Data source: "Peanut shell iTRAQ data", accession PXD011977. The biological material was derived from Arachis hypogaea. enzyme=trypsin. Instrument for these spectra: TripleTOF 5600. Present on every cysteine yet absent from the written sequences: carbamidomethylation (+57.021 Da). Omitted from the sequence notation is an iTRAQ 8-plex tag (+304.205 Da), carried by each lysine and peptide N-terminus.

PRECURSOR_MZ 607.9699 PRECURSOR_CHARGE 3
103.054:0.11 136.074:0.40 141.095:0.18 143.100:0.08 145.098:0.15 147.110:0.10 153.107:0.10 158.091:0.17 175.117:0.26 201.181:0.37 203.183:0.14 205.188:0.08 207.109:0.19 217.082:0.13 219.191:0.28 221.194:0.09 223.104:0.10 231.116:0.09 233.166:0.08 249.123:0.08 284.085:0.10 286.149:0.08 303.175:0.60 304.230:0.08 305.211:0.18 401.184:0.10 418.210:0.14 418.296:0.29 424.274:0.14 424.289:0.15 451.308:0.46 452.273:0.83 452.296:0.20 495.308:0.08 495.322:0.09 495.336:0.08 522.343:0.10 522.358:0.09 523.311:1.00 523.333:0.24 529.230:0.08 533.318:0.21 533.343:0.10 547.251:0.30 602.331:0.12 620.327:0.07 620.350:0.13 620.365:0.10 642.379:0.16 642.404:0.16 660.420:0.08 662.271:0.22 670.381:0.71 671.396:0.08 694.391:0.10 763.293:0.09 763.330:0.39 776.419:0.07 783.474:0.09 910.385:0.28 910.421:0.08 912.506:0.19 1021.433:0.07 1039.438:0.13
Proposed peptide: FAFIEFTDEDGAR, 0.99
Modifications: only the fixed ones | Molecular formula: C76[13C]7H120N19[15N]O26 | Theoretical neutral mass: 1820.8888 Da | Cleavages seen: 11 of 12
Fragment matches: 158.09 = y1-NH3+, 175.12 = y1+, 217.08 = int(TD), 249.12 = int(FT), 286.15 = y3-NH3+, 303.18 = y3+, 305.21 = tag ion, 401.18 = y4-NH3+, 418.21 = y4+, 424.29 = a1+, 452.27 = b1+, 495.32 = a2+, 523.31 = b2+, 529.23 = y5-H2O+, 547.25 = y5+, 642.40 = a3+, 662.27 = y6+, 670.38 = b3+, 763.33 = y7+, 783.47 = b4+, 910.39 = y8+, 912.51 = b5+, 1021.43 = y9-H2O+, 1039.44 = y9+